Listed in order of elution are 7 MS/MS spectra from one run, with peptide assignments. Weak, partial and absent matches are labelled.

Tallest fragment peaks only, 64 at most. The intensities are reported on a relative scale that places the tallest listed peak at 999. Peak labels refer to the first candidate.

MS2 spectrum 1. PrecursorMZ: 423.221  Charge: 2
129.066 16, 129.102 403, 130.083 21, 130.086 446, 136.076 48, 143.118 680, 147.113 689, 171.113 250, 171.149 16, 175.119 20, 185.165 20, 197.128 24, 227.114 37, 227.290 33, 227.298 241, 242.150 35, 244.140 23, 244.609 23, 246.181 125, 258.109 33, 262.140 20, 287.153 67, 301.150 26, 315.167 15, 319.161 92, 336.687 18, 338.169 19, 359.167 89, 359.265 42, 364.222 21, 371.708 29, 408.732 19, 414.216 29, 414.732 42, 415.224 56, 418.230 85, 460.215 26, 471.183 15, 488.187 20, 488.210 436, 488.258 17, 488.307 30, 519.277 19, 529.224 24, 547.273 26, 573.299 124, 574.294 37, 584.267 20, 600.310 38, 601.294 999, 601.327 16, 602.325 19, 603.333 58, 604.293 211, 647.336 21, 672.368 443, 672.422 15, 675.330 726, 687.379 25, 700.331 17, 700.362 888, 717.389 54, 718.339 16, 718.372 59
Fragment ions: 675.33 -> y7+, 147.11 -> y1+, 143.12 -> a2+, 130.09 -> y1-NH3+, 129.10 -> y1-H2O+, 171.11 -> b2+, 604.29 -> y6+, 319.16 -> y3+, 418.23 -> y4+, 242.15 -> b3+, 258.11 -> internal AGE, 414.22 -> prec-H2O++, 301.15 -> y3-H2O+, 547.27 -> y5+, 262.14 -> y2+, 338.17 -> y7++, 129.07 -> internal AG
Candidate peptides:
#1 GLAGEVGN[Deamidated]K, 99%
Calculated mass: 844.4290 Da
Intensity explained: 46%
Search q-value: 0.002
From protein: Collagen alpha-2(VI) chain (COL6A2, P12110)

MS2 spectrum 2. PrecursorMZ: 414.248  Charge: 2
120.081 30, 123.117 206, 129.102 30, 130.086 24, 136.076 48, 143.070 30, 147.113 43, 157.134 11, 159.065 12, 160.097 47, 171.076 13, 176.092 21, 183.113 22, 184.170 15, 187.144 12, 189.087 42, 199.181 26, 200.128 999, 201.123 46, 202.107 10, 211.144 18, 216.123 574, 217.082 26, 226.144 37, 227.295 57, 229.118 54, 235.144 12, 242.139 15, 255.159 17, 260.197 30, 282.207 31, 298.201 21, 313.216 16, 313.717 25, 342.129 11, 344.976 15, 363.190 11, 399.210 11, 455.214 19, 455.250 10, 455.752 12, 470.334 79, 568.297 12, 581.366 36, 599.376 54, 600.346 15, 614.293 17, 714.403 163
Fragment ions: 714.40 -> y6+, 470.33 -> y4+, 229.12 -> b2+, 599.38 -> y5+, 201.12 -> a2+, 147.11 -> y1+, 581.37 -> y5-H2O+, 129.10 -> y1-H2O+, 260.20 -> y2+, 130.09 -> y1-NH3+, 455.21 -> b4+, 568.30 -> b5+
Candidate peptides:
#1 LDEPLLK, 99%
Calculated mass: 826.4800 Da
Intensity explained: 19%
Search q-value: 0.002

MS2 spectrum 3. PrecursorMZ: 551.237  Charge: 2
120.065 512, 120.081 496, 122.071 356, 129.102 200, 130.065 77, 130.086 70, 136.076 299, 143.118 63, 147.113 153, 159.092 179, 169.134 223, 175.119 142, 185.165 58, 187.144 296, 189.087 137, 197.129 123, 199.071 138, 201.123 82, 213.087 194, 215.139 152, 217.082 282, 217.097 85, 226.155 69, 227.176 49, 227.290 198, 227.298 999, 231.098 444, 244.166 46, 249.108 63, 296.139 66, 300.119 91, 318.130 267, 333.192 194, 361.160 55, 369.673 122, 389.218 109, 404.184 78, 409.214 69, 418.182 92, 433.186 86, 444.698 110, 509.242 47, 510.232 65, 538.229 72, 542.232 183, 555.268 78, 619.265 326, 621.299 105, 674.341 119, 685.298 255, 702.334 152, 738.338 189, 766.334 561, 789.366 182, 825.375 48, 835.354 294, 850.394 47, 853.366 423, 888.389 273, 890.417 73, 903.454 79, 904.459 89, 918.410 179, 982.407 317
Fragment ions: 766.33 -> b5+, 120.07 -> y1+, 120.08 -> imm. F, 231.10 -> y2-H2O+, 853.37 -> b6+, 619.27 -> b4+, 982.41 -> b7+, 835.35 -> b6-H2O+, 318.13 -> y3-H2O+, 738.34 -> a5+, 542.23 -> prec-H2O++, 789.37 -> b6-CH4SO+, 159.09 -> imm. W, 918.41 -> b7-CH4SO+, 702.33 -> b5-CH4SO+, 418.18 -> b6-H2O++, 433.19 -> b3+, 555.27 -> b4-CH4SO+, 249.11 -> y2+, 825.38 -> a6+
Candidate peptides:
#1 M[Oxidation]REWFSET, 98%
Calculated mass: 1100.4597 Da
Intensity explained: 43%
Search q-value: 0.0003
From protein: Apolipoprotein C-I (APOC1, P02654)

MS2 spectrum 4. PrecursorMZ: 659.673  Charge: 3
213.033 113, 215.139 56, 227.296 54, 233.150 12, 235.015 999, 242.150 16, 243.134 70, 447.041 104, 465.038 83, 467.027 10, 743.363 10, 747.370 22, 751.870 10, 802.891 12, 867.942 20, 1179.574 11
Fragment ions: 243.13 -> b2+, 215.14 -> a2+, 747.37 -> y14++, 867.94 -> y16++, 233.15 -> y2+, 802.89 -> y15-NH3++, 1179.57 -> y11+
Candidate peptides:
#1 LEIQSQVDSQHVGHSVLT, 60%

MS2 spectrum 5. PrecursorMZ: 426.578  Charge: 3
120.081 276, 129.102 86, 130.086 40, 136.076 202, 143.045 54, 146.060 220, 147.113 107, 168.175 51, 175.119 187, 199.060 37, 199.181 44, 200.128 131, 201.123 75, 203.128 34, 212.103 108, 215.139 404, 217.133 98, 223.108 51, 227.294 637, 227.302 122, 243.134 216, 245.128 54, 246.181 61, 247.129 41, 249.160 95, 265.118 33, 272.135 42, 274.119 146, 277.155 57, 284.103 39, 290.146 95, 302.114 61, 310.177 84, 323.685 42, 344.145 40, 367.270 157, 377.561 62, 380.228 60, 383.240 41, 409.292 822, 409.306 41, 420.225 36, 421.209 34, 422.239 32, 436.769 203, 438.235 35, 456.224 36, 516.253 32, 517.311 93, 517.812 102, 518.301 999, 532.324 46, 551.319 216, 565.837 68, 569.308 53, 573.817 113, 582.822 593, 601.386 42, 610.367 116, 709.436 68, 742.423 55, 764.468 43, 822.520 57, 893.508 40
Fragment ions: 518.30 -> y8++, 582.82 -> y9++, 215.14 -> a2+, 243.13 -> b2+, 436.77 -> y7++, 136.08 -> imm. Y, 175.12 -> y1+, 573.82 -> y9-H2O++, 290.15 -> y2+, 380.23 -> y6++, 742.42 -> y6-NH3+, 272.14 -> y2-H2O+, 323.69 -> y5++, 516.25 -> y4-NH3+
Candidate peptides:
#1 LEYLLLSRN[Deamidated]R, 99%
Calculated mass: 1276.7139 Da
Intensity explained: 39%
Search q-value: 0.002
From protein: Insulin-like growth factor-binding protein complex acid labile subunit (IGFALS, P35858)

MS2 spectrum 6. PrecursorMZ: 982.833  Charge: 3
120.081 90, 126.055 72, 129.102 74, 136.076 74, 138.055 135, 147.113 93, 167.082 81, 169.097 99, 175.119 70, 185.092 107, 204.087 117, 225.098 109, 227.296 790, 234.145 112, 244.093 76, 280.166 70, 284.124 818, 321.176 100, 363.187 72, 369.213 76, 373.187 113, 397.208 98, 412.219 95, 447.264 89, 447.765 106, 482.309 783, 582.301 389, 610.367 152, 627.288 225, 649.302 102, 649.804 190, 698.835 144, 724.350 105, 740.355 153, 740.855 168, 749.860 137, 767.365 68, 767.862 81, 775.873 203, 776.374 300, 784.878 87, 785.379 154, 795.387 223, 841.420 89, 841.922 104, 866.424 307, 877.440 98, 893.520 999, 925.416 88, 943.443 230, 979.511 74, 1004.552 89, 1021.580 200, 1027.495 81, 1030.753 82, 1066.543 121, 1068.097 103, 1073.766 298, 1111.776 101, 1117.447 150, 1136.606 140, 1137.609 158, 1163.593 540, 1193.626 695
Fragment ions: 893.52 -> y8+, 482.31 -> y4+, 1193.63 -> y11+, 776.37 -> b15-H2O++ M+1, 627.29 -> b6+, 775.87 -> b15-H2O++, 1021.58 -> y9+, 649.80 -> b12++ M+1, 740.86 -> b14-H2O++ M+1, 1137.61 -> y10+ M+1, 785.38 -> b15++ M+1, 740.36 -> b14-H2O++, 610.37 -> y5+, 698.84 -> b13++, 1136.61 -> y10+, 373.19 -> internal PFQ, 185.09 -> internal SP, 447.77 -> y8++ M+1, 841.92 -> b16++ M+1, 649.30 -> b12++, 412.22 -> internal QPSV, 120.08 -> imm. F, 1004.55 -> y9-NH3+, 447.26 -> y8++, 841.42 -> b16++, 925.42 -> b9+, 784.88 -> b15++, 167.08 -> internal SP-H2O, 244.09 -> internal DQ, 175.12 -> y1+
Candidate peptides:
#1 FGGEHVPNSPFQVTALAGDQPSVQPPLR as its M+1 isotope, 85%
Calculated mass: 2944.4832 Da
Intensity explained: 50%
From protein: Filamin-A (FLNA, P21333)

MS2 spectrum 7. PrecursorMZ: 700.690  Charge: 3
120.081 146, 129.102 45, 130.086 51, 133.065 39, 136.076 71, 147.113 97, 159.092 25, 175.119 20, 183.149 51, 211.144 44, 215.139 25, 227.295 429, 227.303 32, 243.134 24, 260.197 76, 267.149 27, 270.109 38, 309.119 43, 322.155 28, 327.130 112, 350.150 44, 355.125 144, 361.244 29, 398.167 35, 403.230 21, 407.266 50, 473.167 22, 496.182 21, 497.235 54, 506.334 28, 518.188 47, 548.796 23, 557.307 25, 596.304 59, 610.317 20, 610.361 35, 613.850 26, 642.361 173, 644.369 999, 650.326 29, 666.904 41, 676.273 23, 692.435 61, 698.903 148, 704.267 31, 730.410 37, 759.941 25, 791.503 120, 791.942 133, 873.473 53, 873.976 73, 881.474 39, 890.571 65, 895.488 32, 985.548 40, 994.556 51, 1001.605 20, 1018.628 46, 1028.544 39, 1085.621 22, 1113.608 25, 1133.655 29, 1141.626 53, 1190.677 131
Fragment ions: 642.36 -> y11++, 698.90 -> y12++, 355.13 -> b4+, 791.94 -> y13++, 327.13 -> a4+, 147.11 -> y1+, 260.20 -> y2+, 873.98 -> y14++ M+1, 136.08 -> imm. Y, 873.47 -> y14++, 130.09 -> y1-NH3+, 518.19 -> b5+, 129.10 -> y1-H2O+, 666.90 -> y12-CH4SO++, 985.55 -> y8+, 610.36 -> y11-CH4SO++, 704.27 -> b6+, 361.24 -> y3+, 613.85 -> y10++, 159.09 -> imm. W, 557.31 -> y9++, 1113.61 -> y9+, 759.94 -> y13-CH4SO++, 548.80 -> y9-NH3++, 676.27 -> a6+
Candidate peptides:
#1 AD[Dehydrated]GEYWLGLQNM[Oxidation]HLLTLK, 55%
#2 ADGE[Dehydrated]YWLGLQNM[Oxidation]HLLTLK, 30%
From protein: Microfibril-associated glycoprotein 4 (MFAP4, P55083)

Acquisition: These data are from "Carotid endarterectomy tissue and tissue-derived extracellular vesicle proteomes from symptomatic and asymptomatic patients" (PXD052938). Organism of origin: Homo sapiens. The proteins were cleaved with trypsin. Instrument: Orbitrap Exploris 480 (fragmentation by HCD).